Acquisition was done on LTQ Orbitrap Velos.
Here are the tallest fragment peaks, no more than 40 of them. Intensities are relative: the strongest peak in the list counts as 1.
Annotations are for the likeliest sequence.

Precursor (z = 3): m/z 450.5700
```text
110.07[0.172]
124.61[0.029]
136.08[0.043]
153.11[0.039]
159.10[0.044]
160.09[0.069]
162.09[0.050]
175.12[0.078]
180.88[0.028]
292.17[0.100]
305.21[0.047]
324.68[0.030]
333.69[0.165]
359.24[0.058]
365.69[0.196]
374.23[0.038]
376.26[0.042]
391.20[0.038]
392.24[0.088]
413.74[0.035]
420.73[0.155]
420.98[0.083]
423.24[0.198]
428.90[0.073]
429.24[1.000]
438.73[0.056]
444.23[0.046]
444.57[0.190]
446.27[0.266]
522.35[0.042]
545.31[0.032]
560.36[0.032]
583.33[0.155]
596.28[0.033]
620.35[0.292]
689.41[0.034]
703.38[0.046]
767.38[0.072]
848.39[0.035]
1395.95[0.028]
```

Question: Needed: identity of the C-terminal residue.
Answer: R = arginine.

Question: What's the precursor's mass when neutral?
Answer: The value is 1348.688 Da, the product of (m/z − 1.00728) and 3.

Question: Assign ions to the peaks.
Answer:
ion	m/z
imm. H	110.07
y1	175.12
y5^2+	292.17
intact tag	305.21
y6-64^2+	333.69
y3	359.24
y6^2+	365.69
b1	392.24
y4-17	429.24
precursor-18^3+	444.57
y4	446.27
y5	583.33
b3	620.35
b4-64	703.38
b4	767.38

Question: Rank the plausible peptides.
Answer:
- [iTRAQ8plex]-SIDM[Oxidation]HSLAR (confidence 0.90)